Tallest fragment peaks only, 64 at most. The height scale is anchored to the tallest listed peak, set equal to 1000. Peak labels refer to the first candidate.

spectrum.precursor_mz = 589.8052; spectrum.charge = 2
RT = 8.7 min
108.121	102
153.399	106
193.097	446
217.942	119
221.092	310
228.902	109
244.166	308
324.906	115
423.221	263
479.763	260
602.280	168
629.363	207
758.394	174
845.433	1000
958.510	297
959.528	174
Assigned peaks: 193.097: a_2, 221.092: b_2, 244.166: y_2, 423.221: y_8^2+, 479.763: y_9^2+, 629.363: y_6, 758.394: y_7, 845.433: y_8, 958.510: y_9
Likeliest peptide: GYISEGKEAPK (confidence 99%)
Mods: none; Molecular formula: C52H83N13O18; Explained intensity: 79%; Backbone bonds with an ion: 5 of 10; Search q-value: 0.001; Source protein: Rubrerythrin family protein (CPZ25_011190, A0A4P9C8N2); Taxon: Eubacterium maltosivorans; Neutral mass: 1177.596 Da; Cleavage: one end was not made by the enzyme

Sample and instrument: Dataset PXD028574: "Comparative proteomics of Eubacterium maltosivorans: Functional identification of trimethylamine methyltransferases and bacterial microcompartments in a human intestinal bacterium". The analysed material came from Eubacterium maltosivorans. Recorded for this sample: material: cells; medium: basal medium with 2.5 g/L peptone and 2.5 g/L yeast extract; time: late exponential phase. Proteins were digested with trypsin. Run on Orbitrap Exploris 480, fragmented with HCD.